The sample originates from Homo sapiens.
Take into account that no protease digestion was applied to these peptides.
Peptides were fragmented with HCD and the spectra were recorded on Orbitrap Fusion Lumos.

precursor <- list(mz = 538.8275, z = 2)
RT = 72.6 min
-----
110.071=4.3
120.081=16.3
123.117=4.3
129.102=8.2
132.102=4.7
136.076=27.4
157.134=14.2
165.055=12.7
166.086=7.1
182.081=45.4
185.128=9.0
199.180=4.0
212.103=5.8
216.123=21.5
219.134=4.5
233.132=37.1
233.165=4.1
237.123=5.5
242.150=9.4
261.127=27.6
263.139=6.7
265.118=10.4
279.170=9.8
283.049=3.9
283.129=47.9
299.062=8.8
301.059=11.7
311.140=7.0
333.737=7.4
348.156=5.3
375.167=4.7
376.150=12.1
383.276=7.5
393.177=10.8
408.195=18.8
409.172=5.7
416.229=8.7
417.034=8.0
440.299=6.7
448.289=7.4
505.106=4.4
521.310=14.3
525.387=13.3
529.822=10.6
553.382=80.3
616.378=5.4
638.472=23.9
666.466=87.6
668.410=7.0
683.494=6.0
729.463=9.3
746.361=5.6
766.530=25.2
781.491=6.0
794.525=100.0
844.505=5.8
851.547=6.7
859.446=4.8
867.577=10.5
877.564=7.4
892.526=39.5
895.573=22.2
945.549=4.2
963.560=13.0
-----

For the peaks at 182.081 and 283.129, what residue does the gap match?
The distance between the peaks is 101.048, which fits the residue mass of threonine (T), 101.048.

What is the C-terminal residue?
Tyrosine, i.e. Y.

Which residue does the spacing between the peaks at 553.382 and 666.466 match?
The gap amounts to 113.084; the matching residue is leucine or isoleucine (L/I) at residue mass 113.084.

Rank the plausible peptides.
RILGLLQTY (99%)

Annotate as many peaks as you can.
794.525 is b7; 666.466 is b6; 553.382 is b5; 283.129 is y2; 182.081 is y1; 136.076 is immonium Y; 766.530 is a7; 638.472 is a6; 895.573 is b8; 525.387 is a5; 393.177 is y3-H2O; 529.822 is p-H2O 2+; 867.577 is a8; 265.118 is y2-H2O; 242.150 is int LQ; 383.276 is b3; 448.289 is b8 2+; 877.564 is b8-H2O; 333.737 is b6 2+; 440.299 is b4

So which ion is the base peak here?
The peak at m/z 794.525 is assigned to b7, which represents the first 7 residues (RILGLLQ), charge 1+.

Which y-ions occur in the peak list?
y1 and y2.

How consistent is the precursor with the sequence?
Compared with the calculated m/z (538.8268), the error amounts to +1.4 ppm.